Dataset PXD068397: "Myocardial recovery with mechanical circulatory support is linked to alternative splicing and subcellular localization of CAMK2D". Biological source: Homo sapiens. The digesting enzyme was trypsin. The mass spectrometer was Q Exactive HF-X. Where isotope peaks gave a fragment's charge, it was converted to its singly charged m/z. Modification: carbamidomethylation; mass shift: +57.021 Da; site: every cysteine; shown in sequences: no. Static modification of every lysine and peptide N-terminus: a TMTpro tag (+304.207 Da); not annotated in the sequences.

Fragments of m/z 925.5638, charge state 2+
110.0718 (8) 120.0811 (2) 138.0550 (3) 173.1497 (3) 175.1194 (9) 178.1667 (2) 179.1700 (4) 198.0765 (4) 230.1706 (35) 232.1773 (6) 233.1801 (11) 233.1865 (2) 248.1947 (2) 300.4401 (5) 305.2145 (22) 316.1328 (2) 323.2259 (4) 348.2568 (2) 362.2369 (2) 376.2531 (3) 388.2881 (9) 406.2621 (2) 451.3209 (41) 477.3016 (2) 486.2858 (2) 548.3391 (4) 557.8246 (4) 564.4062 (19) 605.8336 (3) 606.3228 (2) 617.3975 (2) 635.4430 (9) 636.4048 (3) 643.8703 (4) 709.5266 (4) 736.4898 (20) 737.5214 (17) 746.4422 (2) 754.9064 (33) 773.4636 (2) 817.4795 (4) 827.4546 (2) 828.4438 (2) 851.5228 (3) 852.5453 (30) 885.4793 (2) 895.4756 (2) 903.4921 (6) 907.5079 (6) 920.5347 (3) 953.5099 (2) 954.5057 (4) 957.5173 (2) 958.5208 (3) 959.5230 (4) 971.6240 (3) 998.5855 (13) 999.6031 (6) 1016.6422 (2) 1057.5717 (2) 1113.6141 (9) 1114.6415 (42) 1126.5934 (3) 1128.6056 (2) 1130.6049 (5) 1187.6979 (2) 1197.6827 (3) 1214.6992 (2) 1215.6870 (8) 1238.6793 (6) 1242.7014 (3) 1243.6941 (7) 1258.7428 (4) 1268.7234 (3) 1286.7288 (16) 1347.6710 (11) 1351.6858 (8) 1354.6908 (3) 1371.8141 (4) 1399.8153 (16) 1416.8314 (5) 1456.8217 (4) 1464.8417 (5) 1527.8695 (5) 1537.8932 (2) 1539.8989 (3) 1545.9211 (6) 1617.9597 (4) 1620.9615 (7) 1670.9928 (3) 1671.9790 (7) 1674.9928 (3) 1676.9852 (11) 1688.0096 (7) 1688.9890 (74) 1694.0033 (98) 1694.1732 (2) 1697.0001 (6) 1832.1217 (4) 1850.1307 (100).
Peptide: KDFDTALK, probability 0.99
Mods: only the fixed ones; Calculated monoisotopic mass: 1849.1131 Da; Matched intensity: 43%; Source protein: Stress-induced-phosphoprotein 1 (STIP1, P31948); Location: 239-246; Order not fixed by the main ion series: none
Peak identities:
ion	m/z
y_1	451.3209
y_2	564.4062
y_3	635.4430
y_4	736.4898
y_5	851.5228
y_6	998.5855
y_7	1113.6141
b_1	737.5214
b_2	852.5453
b_4	1114.6415
b_4^2+	557.8246
b_5	1215.6870
b_6	1286.7288
b_6^2+	643.8703
b_7	1399.8153
b_5-H2O	1197.6827
b_6-H2O	1268.7234
a_1	709.5266
a_3	971.6240
a_5	1187.6979
a_7	1371.8141
precursor	1850.1307
immonium F	120.0811
whole tag	305.2145